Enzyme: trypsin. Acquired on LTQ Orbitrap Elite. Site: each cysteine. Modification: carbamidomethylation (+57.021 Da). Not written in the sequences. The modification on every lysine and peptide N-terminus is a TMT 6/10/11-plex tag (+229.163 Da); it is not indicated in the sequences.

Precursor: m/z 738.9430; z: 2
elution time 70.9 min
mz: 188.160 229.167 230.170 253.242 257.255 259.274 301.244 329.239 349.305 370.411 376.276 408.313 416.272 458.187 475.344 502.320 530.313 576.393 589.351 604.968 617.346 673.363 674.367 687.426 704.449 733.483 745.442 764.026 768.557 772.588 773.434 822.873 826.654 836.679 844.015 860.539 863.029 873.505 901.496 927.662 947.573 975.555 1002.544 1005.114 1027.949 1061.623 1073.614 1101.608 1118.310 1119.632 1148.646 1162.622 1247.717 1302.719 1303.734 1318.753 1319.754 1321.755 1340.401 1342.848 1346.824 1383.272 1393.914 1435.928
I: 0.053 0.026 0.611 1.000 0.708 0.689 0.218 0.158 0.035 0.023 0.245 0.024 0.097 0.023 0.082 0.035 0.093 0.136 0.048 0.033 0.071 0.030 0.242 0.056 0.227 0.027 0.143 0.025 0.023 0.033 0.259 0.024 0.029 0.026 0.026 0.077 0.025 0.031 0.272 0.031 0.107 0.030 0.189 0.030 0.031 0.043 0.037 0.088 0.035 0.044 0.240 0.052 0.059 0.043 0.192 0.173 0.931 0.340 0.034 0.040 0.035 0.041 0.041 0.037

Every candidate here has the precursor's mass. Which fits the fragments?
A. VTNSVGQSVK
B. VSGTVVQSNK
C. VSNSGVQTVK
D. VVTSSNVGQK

Which one? C, VSNSGVQTVK.

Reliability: very high, 99%
Annotated peaks:
y1: 376.276
y2: 475.344
y3: 576.393
y4: 704.449
y6: 860.539
y7: 947.573
y8: 1061.623
y9: 1148.646
b1: 329.239
b2: 416.272
b3: 530.313
b4: 617.346
b5: 674.367
b6: 773.434
b7: 901.496
b8: 1002.544
b9: 1101.608
y4-NH3: 687.426
a1: 301.244
a3: 502.320
a4: 589.351
a6: 745.442
a7: 873.505
a9: 1073.614
intact tag: 230.170